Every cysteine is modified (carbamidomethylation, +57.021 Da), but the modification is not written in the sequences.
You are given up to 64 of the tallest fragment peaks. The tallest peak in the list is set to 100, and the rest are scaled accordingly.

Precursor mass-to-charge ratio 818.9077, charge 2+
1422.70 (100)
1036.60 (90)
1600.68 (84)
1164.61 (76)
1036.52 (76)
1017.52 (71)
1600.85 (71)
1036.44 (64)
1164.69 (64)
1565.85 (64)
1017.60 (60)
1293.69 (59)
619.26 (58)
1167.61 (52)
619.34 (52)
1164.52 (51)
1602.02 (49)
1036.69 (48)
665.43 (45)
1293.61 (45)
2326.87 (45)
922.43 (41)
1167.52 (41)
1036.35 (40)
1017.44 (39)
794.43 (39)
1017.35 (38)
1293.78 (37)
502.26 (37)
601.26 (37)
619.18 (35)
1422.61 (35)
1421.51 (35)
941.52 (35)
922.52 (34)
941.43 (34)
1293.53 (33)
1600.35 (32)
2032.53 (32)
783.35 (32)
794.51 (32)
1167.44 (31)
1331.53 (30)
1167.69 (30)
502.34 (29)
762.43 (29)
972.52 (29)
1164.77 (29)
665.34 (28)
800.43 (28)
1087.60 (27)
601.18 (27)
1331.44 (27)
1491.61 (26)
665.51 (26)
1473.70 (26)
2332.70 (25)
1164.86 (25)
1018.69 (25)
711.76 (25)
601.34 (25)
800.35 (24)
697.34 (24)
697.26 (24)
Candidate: ITEEQNQEYELLK
Confidence in the match: 0.99
PTMs: none; Formula: C71H113N17O27; Calculated monoisotopic mass: 1635.7992 Da; Precursor error: +1.0 ppm; Bonds covered: 9 of 12; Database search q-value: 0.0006; Protein match: Uncharacterized protein (TS59_0411, A0AAE2EHX7); Position in protein: 29-41; Observed mass: 1635.801 Da; Stretches of unproven order: E10-K13
Annotated peaks: 502.26 y4; 665.43 y5; 794.43 y6; 922.43 y7; 1036.60 y8; 1164.61 y9; 1293.69 y10; 1422.70 y11; 711.76 y11++; 762.43 y12++; 601.26 b5; 972.52 b8; 697.34 b6-H2O; 1473.70 b12-NH3

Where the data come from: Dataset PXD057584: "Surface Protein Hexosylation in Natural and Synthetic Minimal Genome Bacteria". Species listed for the study: Mycoplasmoides genitalium G37 and Mycoplasma mycoides subsp. capri str. GM12. Proteins were digested with trypsin. Instrument used: LTQ Orbitrap Velos Pro. Low-resolution MS/MS; allow 0.5 m/z on fragment masses.